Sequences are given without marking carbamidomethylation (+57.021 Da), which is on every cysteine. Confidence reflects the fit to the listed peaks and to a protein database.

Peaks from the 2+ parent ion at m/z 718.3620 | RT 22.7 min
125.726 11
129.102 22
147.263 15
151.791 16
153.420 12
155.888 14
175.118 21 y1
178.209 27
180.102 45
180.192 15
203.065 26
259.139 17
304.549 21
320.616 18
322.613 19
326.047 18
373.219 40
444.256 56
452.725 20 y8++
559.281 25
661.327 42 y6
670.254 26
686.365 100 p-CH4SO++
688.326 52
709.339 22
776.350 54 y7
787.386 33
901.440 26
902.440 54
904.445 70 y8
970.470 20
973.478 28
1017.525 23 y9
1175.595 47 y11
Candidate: LM(ox)SAIKDAETGQR
ID confidence: 0.99
Could also be: -
Modified residues: oxidation on M2
Formula: C58H102N18O22S
Monoisotopic mass: 1434.7137 Da
Mass error: -2.9 ppm
Bond coverage: 6 of 12
Neutral mass: 1434.709 Da
Order taken from the database: L1-M2, S3-A4, A8-Q12

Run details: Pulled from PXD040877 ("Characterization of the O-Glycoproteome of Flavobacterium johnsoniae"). The sample was taken from Flavobacterium johnsoniae UW101. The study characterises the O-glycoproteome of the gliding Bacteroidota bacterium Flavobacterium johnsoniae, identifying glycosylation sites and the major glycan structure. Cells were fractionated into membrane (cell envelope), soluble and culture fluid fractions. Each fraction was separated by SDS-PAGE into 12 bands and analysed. The sample: strain: UW101; extract: SDS-PAGE gel bands, trypsin digest. Digest: trypsin. Instrument: Orbitrap Fusion Lumos.